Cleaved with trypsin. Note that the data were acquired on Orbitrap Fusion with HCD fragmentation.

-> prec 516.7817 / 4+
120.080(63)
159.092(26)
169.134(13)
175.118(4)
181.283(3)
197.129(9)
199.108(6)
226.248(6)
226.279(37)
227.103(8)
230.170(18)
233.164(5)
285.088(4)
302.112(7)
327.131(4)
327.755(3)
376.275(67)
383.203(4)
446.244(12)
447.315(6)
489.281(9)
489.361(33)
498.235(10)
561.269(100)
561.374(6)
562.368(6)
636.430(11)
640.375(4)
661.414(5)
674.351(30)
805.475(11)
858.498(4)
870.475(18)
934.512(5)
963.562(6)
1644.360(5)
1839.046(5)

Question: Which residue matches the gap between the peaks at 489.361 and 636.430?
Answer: It works out to 147.069, which fits phenylalanine (F) (residue mass 147.068).

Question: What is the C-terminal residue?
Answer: Residue: lysine (K).

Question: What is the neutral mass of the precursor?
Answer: Result 2063.098 Da; calc: (m/z − 1.00728) × 4.

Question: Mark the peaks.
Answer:
y1 376.275
y2 489.361
y3 636.430
b2 446.244
b3 561.269
b4 674.351
b6 870.475
int(PV-CO) 169.134
int(PV) 197.129
int(WD) 302.112
int(PVWD) 498.235
imm(F) 120.080
imm(W) 159.092
whole tag 230.170

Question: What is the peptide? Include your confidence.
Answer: (tmt)-TDDIPVWDQEFLK(tmt)
ID confidence: 99%

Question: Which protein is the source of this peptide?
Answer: S-phase kinase-associated protein 1 (SKP1, P63208), residues 82 to 94.

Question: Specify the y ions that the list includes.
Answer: y1, y2 and y3.

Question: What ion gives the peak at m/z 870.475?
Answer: m/z 870.475 = b6; the first 6 residues (TDDIPV), charge 1+.